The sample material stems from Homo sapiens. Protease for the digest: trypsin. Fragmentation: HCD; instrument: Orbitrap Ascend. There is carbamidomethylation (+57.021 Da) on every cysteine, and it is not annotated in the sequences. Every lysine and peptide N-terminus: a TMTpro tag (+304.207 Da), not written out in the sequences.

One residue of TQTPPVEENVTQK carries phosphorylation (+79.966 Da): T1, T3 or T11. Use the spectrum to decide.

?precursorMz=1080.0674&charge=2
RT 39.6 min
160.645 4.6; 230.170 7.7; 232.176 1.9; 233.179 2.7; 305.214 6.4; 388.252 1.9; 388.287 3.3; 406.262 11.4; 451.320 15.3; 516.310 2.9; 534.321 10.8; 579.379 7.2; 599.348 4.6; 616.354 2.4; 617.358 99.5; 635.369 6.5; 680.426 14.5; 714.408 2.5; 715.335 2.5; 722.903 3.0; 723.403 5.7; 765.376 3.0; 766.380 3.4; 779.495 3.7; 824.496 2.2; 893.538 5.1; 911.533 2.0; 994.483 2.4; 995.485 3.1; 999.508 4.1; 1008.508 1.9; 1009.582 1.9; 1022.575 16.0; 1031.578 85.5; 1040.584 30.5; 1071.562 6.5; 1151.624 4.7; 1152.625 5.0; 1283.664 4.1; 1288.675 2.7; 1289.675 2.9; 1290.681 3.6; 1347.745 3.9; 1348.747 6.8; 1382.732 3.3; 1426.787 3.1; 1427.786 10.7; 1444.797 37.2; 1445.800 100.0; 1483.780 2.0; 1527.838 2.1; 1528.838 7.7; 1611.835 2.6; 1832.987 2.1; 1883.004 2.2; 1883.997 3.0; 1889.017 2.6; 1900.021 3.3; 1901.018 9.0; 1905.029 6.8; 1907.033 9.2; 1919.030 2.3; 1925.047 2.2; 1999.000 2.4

T3 carries the modification: TQT(+79.97)PPVEENVTQK. Agreement with b1 at 406.262 and b2 at 534.321 is found for T3 but not for T1. The observation of y3 at 680.426, y6 at 1022.575 and y10 at 1444.797 is consistent with T3 and inconsistent with T11.

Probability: 0.99
Labelled peaks: 451.320 = y1 | 579.379 = y2 | 680.426 = y3 | 779.495 = y4 | 893.538 = y5 | 1022.575 = y6 | 1151.624 = y7 | 1347.745 = y9 | 1444.797 = y10 | 722.903 = y10(2+) | 406.262 = b1 | 534.321 = b2 | 715.335 = b3 | 1008.508 = b6 | 1426.787 = y10-H2O | 1527.838 = y11-H3PO4 | 516.310 = b2-H2O | 617.358 = b3-H3PO4 | 714.408 = b4-H3PO4 | 1071.562 = precursor-NH3(2+) | 305.214 = intact tag | 1152.625 = y7+i